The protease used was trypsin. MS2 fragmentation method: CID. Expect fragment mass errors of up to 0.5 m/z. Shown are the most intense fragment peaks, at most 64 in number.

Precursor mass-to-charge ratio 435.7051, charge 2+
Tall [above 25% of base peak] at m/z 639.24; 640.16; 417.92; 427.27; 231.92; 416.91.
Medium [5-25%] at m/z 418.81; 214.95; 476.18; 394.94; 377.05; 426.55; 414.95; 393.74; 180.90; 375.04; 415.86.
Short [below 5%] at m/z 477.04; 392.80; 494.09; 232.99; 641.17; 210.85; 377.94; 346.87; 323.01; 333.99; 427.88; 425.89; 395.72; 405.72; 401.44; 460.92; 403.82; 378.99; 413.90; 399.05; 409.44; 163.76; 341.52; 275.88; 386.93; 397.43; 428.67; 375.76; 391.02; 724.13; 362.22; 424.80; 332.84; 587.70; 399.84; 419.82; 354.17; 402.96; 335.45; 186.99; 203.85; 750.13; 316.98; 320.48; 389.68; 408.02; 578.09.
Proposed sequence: CQYVTEK (prob. 95%)
Formula: C37H59N9O13S
Theoretical neutral mass: 869.3953 Da
Precursor mass error: +0.4 ppm
Share of listed intensity explained: 49%
Bond coverage: 4 of 6
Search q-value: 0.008
Precursor neutral mass: 869.396 Da
Assigned peaks:
ion	m/z
y4	476.18
y5	639.24
b2	231.92
b3	394.94
b4	494.09
b6	724.13
b2-NH3	214.95
y3 or b3-H2O	377.05
prec-H2O²⁺	426.55
y5+i	640.16